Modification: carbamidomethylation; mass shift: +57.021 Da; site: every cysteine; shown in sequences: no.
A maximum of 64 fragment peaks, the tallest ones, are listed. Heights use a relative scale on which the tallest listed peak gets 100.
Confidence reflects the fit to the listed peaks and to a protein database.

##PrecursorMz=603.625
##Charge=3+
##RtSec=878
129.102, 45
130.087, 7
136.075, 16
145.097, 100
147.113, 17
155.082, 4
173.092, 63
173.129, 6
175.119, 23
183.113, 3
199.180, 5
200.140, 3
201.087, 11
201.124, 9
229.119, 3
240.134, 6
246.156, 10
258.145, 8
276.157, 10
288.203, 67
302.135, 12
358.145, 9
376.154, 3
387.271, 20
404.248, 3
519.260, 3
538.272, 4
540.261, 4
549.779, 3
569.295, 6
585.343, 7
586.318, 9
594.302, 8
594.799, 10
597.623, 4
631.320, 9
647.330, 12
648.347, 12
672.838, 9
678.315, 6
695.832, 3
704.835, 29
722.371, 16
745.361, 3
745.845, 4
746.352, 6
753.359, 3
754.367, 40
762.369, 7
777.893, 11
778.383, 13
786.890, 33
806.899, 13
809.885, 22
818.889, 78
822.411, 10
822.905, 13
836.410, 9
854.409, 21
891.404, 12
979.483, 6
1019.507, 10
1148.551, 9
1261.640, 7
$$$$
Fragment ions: [(129.102, "y1-H2O"), (130.087, "y1-NH3"), (145.097, "a2"), (147.113, "y1"), (155.082, "b2-H2O"), (173.092, "b2"), (201.087, "int(AE)"), (201.124, "int(EV-CO)"), (229.119, "int(EV)"), (258.145, "y2-H2O"), (276.157, "y2"), (302.135, "b3"), (358.145, "int(EVM(ox)-H2O)"), (376.154, "int(EVM(ox))"), (404.248, "y3"), (597.623, "parent-H2O+++"), (631.320, "y10++"), (647.330, "y5"), (672.838, "y11-CH4SO++"), (695.832, "y11-H2O++"), (704.835, "y11++"), (722.371, "y12-CH4SO++"), (745.361, "y12-H2O++"), (745.845, "y12-NH3++"), (746.352, "y12-NH3++ iso1"), (754.367, "y12++"), (762.369, "y6"), (786.890, "y13-CH4SO++"), (809.885, "y13-H2O++"), (818.889, "y13++"), (822.411, "y14-CH4SO++"), (854.409, "y14++"), (891.404, "y7"), (1019.507, "y8"), (1148.551, "y9"), (1261.640, "y10")]
Putative IDs: {"TAEVM(ox)IEKEDNEKEK": 0.99}
Modifications: oxidation on M5
Chemical formula: C74H125N19O31S
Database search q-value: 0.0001
Precursor neutral mass: 1807.853 Da
Residues whose order the peaks leave open: N11-E12

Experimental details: Enzymatic digestion was performed using trypsin.